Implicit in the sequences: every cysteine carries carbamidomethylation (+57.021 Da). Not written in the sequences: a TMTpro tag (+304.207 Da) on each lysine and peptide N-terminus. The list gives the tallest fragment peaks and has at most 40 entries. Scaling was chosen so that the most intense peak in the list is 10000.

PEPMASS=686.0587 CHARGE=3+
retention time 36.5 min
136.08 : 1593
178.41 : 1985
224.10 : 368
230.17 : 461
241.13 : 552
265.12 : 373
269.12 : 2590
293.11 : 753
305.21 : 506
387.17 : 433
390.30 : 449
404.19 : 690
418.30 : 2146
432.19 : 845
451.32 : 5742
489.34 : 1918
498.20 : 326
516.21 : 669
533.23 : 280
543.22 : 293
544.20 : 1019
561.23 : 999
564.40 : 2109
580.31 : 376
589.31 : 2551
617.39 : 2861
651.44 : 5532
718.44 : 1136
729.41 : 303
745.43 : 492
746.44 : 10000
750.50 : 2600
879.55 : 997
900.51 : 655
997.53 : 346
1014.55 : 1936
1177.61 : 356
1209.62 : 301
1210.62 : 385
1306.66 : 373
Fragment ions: {"immonium Y": 136.08, "int. YE-CO": 265.12, "int. PGN": 269.12, "int. YE": 293.11, "whole tag": 305.21, "a(1)": 390.30, "b(1)": 418.30, "int. PGNY": 432.19, "y(1)": 451.32, "b(2)": 489.34, "int. PGNYE": 561.23, "y(2)": 564.40, "b(3)": 617.39, "y(3)": 651.44, "a(4)": 718.44, "b(4)-NH3": 729.41, "b(4)": 746.44, "y(4)": 750.50, "y(5)": 879.55, "b(6)": 900.51, "b(7)-NH3": 997.53, "b(7)": 1014.55, "b(8)": 1177.61, "b(9)": 1306.66}
Match: IAQEPGNYEVSIK - 0.99
Modifications: only the fixed ones; Calculated mass: 2055.1498 Da; Share of listed intensity explained: 81%; Bond coverage: 11 of 12; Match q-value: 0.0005; Protein match: Filamin-B (FLNB, O75369); Protein positions: 2253-2265; Measured neutral mass: 2055.154 Da

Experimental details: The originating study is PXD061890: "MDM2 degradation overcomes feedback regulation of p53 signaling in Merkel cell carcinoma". Species sampled: Homo sapiens. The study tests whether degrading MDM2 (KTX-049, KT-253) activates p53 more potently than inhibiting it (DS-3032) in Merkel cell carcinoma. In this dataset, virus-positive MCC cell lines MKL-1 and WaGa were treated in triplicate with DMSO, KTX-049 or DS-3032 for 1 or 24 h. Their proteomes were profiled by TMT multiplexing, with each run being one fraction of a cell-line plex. Enzymatic digestion was performed using trypsin. Fragmentation by HCD; spectra measured on Orbitrap Fusion Lumos.